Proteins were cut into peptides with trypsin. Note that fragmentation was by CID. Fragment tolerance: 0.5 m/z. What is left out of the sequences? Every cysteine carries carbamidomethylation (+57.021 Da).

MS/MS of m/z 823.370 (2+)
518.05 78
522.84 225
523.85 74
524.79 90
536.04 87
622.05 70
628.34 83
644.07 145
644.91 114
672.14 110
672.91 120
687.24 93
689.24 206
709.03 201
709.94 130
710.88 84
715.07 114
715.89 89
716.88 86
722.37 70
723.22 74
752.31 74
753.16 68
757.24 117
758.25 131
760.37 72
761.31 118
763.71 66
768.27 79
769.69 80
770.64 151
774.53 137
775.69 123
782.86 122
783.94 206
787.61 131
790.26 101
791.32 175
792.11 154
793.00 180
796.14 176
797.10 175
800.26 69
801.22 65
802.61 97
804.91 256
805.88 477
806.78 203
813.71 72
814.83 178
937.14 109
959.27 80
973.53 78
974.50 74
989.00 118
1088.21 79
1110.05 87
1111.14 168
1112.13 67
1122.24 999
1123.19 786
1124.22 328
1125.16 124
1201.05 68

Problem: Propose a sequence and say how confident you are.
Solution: DTGYVGCALSSNM(ox)VR (0.98)

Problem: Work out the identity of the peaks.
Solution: {"536.04": "b5"}

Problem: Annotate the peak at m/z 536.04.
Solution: m/z 536.04 is b5: the first 5 residues (DTGYV), charge 1+.

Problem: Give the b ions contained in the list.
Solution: b5.

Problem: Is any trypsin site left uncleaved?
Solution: Zero missed sites.